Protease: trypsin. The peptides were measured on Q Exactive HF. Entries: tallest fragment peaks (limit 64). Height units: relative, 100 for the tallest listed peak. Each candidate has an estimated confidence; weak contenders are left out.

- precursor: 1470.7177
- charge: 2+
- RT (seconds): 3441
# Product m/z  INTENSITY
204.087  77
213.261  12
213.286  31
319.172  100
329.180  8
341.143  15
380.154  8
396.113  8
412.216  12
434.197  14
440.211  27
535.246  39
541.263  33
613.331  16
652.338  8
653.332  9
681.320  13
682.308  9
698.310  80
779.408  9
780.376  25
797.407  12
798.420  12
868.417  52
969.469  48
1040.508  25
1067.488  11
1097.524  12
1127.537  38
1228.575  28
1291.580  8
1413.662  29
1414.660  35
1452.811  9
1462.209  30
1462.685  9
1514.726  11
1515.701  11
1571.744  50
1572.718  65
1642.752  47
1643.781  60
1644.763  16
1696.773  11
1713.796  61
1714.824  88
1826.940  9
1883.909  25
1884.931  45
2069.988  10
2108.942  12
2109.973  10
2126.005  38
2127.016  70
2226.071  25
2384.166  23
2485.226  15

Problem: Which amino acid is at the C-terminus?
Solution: Arginine [R].

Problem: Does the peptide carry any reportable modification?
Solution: No, there is none to report.

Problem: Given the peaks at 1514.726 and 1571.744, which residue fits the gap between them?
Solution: Spacing 57.018 -> glycine (G), residue mass 57.021.

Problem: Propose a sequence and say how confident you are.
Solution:
* QTAGVTGTVGGQGIAAGTGQTSATGIYTDSGR | 0.99

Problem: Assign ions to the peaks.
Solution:
319.172	y3
434.197	y4
535.246	y5
698.310	y6
868.417	y8
969.469	y9
1040.508	y10
1127.537	y11
1228.575	y12
1413.662	y14
1514.726	y15
1571.744	y16
1642.752	y17
1713.796	y18
1883.909	y20
2126.005	y23
1696.773	y18-NH3
2108.942	y23-NH3
341.143	b4-NH3
440.211	b5-NH3
541.263	b6-NH3
797.407	b9-H2O
1097.524	b13-NH3
2226.071	b26-NH3
1462.209	precursor-NH3^2
329.180	internal-TAGV
1414.660	y14 M+1
2127.016	y23 M+1